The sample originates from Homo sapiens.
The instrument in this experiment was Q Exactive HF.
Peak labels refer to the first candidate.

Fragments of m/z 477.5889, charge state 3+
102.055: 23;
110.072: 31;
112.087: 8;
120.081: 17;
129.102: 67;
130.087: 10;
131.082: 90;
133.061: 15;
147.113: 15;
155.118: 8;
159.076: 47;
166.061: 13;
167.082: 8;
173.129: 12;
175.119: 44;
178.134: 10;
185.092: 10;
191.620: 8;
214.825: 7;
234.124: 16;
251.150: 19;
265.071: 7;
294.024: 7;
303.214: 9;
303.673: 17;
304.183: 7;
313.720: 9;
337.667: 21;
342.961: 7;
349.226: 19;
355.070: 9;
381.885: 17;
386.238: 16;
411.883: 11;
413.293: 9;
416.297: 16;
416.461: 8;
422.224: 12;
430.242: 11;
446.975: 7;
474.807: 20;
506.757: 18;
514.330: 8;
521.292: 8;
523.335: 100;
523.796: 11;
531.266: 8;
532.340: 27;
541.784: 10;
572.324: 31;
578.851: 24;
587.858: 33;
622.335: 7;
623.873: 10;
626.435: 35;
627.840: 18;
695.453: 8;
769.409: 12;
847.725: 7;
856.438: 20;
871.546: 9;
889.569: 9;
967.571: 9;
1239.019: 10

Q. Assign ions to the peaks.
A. [(102.055, "Imm-E"), (112.087, "Imm-R-NH3"), (131.082, "a2"), (159.076, "b2"), (175.119, "y1"), (303.214, "y2"), (313.720, "y5^2"), (381.885, "y9^3"), (416.297, "y3"), (474.807, "y8-H3PO4^2"), (523.335, "y9-H3PO4^2"), (523.796, "y8^2"), (572.324, "y9^2"), (587.858, "y10-H3PO4^2"), (626.435, "y5"), (627.840, "y10-H2O^2"), (695.453, "y6-H3PO4")]

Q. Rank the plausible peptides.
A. SAEPPRS(ph)PLLKR (confidence 0.99)